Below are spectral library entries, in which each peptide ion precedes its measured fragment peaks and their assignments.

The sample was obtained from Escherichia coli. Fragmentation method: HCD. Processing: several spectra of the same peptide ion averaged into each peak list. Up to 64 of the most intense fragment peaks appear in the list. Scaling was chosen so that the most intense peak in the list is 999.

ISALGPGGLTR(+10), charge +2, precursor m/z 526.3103
90.095	183	?
91.054	36	?
92.563	35	?
101.071	40	?
102.055	54	?
110.071	231	?
120.081	211	?
120.095	60	?
127.086	122	?
129.102	175	?
130.086	41	?
131.081	80	SA-CO internal
136.075	140	?
137.103	51	?
137.116	173	?
143.118	88	?
155.117	40	?
155.127	58	?
157.133	183	?
159.076	101	SA internal
159.091	47	?
167.092	66	?
167.103	71	?
169.133	36	?
173.128	193	a2
175.118	55	?
183.112	900	b2-H2O
183.149	60	?
185.127	409	y1
185.164	74	?
187.144	66	LT-CO internal
197.128	57	LT-H2O internal
201.123	181	b2
209.128	79	?
211.144	34	?
215.139	51	LT internal
223.144	41	?
226.118	35	?
227.138	47	?
240.134	61	?
252.179	68	?
254.149	556	b3-H2O
268.151	83	?
269.124	60	GPGG internal
272.123	38	?
275.207	42	?
286.174	60	y2
297.191	123	?
305.680	136	y6++
311.170	67	?
354.212	144	?
408.223	37	?
456.280	79	y4
513.301	260	y5
592.331	87	?
609.352	43	?
610.353	540	y6
632.338	37	?
649.353	196	?
666.374	72	?
667.375	999	y7
780.458	267	y8
851.495	216	y9
938.527	277	y10
Confidence in the match: 99%

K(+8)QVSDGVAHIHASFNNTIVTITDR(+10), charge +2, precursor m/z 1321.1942
90.095	717	?
92.564	93	?
101.071	85	Imm-Q
110.071	623	Imm-H
120.081	98	Imm-F
120.095	65	?
122.084	95	?
129.102	158	?
136.075	112	?
137.116	378	?
167.103	117	?
175.118	77	?
181.108	81	?
185.127	999	y1
200.139	65	?
223.155	89	?
238.141	107	?
247.164	86	b2-H2O
248.148	82	b2-NH3
265.174	77	b2
300.154	78	y2
337.197	80	?
346.233	63	b3-H2O
364.242	102	b3
365.192	160	GVAH internal
370.198	67	?
401.201	219	y3
412.182	67	?
450.281	72	?
478.276	90	?
514.284	120	y4
566.301	162	b5
567.251	90	?
615.333	343	y5
623.322	61	b6
666.318	76	?
694.399	107	a7
704.377	61	b7-H2O
714.400	235	y6
722.390	147	b7
793.427	155	b8
827.483	88	y7
902.491	232	a9
912.474	82	b9-H2O
928.529	82	y8
930.485	409	b9
1015.574	153	a10
1025.552	83	b10-H2O
1038.540	76	y19++
1042.571	167	y9
1043.571	341	b10
1139.581	61	y21++
1156.616	112	y10
1180.625	129	b11
1251.662	93	b12
1262.717	176	?
1303.679	111	y11
1312.678	103	precursor-NH3++
1390.717	279	y12
1461.754	316	y13
1581.785	74	b15-H2O
1598.812	468	y14
1711.891	153	y15
1848.935	71	?
Confidence in the match: 99%

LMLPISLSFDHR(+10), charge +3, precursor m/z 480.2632
92.564	28	?
98.060	11	?
104.053	79	Imm-M
110.071	226	Imm-H
113.071	18	?
120.081	98	Imm-F
120.095	30	?
122.084	25	?
122.097	12	?
124.112	214	?
138.066	12	?
138.105	12	?
156.076	34	?
156.089	29	?
167.103	57	?
167.116	30	y1-H2O
169.133	988	?
172.115	69	?
173.128	108	?
183.085	19	?
183.149	606	?
184.123	11	?
185.127	390	y1
197.128	17	?
207.112	38	SF-CO internal
212.147	27	?
217.136	535	a2
219.132	22	?
225.098	16	DH-CO internal
228.104	19	?
235.107	13	SF internal
241.132	14	?
241.145	17	?
245.131	171	b2
253.092	43	DH internal
259.155	58	?
280.165	115	PIS-H2O internal
286.138	26	?
286.151	32	?
288.154	15	SLS internal
298.175	119	PIS internal
304.161	61	?
304.175	77	y2-H2O
321.183	37	?
322.185	999	y2
350.133	14	SFD internal
365.254	12	?
393.248	28	?
419.187	14	?
437.212	30	y3
459.197	12	?
584.280	37	y4
653.294	27	y5-H2O
659.312	12	?
671.312	141	y5
687.309	15	?
784.395	58	y6
808.396	18	?
853.412	60	y7-H2O
870.426	17	?
871.427	284	y7
966.494	17	y8-H2O
984.510	63	y8
1081.561	22	y9
Confidence in the match: 99%

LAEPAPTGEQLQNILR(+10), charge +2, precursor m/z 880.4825
90.095	140	?
101.071	228	Imm-Q
102.055	206	Imm-E
110.071	184	?
115.087	117	?
120.081	208	?
129.102	90	?
136.075	480	?
137.116	147	?
141.102	455	?
143.117	122	?
155.081	90	?
157.133	516	a2
169.133	89	?
171.112	419	PT-CO internal
173.092	73	AE-CO internal
175.118	162	?
181.097	198	PT-H2O internal
185.128	999	b2
185.164	98	?
197.128	82	?
199.107	263	PT internal
200.102	99	?
201.087	147	AE internal
209.092	107	EP-H2O internal
211.144	89	?
212.102	81	?
217.133	145	?
227.102	163	EP internal
228.134	96	NI internal
230.113	77	?
238.118	106	PTG-H2O internal
239.113	89	?
245.128	193	?
252.133	110	?
256.128	113	PTG internal
274.186	163	?
282.180	96	?
298.210	191	y2
299.171	104	?
314.170	106	b3
315.129	80	GEQ internal
344.196	97	?
385.170	172	PTGE internal
398.166	109	?
411.294	92	y3
428.203	141	?
469.203	97	?
513.229	110	PTGEQ internal
525.337	223	y4
586.820	149	?
639.854	286	y11++
653.396	315	y5
766.479	319	y6
877.512	74	y7-NH3
894.537	408	y7
987.495	92	?
1023.580	130	y8
1080.601	579	y9
1181.648	392	y10
1260.681	74	y11-H2O
1278.701	836	y11
1349.736	132	y12
1446.789	234	y13
Confidence in the match: 99%